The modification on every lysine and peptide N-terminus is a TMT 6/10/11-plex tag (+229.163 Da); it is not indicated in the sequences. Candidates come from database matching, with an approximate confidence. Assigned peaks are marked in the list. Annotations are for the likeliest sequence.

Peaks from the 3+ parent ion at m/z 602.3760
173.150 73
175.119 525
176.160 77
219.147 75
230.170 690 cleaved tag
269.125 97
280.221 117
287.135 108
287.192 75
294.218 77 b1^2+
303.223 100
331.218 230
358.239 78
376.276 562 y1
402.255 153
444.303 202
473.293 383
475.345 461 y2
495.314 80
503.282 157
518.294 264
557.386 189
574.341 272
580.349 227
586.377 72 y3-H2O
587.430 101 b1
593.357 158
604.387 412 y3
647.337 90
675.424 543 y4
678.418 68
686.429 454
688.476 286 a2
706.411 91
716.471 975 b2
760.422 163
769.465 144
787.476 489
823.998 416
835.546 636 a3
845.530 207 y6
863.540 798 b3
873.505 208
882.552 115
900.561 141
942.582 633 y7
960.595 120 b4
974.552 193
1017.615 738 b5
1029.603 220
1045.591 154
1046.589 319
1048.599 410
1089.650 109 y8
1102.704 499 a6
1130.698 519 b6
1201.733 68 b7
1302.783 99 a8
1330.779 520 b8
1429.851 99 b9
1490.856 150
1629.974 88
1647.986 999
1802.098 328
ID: KEFPGLAEVK - confident, 99%
Mods: only the fixed ones
Precursor mass error: -0.3 ppm
Share of listed intensity explained: 51%
Backbone bonds with an ion: 9 of 9
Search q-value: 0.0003

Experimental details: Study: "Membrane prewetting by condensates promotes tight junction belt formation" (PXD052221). Source organism: Canis lupus familiaris. The sample: strain: MDCK-II. The proteins had been digested by trypsin. Instrument: Orbitrap Fusion Lumos.